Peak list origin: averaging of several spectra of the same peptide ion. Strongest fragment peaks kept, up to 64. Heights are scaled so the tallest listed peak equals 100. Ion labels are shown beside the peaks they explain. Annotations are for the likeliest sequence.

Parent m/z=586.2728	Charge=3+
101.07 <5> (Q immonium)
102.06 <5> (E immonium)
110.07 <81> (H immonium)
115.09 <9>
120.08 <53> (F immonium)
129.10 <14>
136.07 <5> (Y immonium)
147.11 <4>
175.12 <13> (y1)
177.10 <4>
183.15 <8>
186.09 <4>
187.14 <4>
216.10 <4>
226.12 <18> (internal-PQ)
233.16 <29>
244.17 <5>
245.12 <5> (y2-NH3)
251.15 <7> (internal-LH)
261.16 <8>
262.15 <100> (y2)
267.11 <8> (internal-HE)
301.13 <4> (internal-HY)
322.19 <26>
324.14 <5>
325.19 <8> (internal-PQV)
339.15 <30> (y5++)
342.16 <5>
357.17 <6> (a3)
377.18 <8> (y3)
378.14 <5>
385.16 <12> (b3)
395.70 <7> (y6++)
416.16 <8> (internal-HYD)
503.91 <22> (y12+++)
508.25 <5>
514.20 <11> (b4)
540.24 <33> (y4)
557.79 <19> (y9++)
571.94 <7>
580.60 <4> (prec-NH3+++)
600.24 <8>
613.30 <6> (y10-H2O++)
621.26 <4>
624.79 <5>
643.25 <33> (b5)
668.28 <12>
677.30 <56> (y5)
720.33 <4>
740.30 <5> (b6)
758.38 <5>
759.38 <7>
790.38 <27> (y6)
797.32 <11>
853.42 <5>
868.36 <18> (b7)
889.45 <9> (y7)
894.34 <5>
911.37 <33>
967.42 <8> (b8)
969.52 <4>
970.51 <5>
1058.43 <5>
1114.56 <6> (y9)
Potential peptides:
- [Carbamyl]-GFHEEPQVLHYDSR - 99%
Chemical formula: C77H109N23O25
Intensity explained: 71%
Order taken from the database: G1-F2

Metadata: The material is from Escherichia coli. Fragmentation was carried out by HCD.